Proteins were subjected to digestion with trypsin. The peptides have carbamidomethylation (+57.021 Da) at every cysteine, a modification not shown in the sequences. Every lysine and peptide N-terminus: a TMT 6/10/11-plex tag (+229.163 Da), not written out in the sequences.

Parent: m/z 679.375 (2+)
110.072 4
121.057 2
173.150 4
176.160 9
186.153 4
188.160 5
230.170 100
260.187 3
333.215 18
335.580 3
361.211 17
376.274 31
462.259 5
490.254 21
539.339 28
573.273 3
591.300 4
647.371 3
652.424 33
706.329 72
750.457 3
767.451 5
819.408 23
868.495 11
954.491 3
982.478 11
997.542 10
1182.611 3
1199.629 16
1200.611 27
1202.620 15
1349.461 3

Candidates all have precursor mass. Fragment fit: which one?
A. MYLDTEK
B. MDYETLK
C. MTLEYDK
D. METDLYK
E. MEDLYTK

D, peptide METDLYK. Ion matches (b and y): 4 for A, 4 for B, 5 for C, 12 for D and 6 for E.

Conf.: almost certain, 99%
Fragment annotation:
230.170	tag ion
706.329	b4
652.424	y3
376.274	y1
539.339	y2
819.408	b5
490.254	b2
333.215	a1
361.211	b1
868.495	y5
982.478	b6
997.542	y6
462.259	a2
767.451	y4
591.300	b3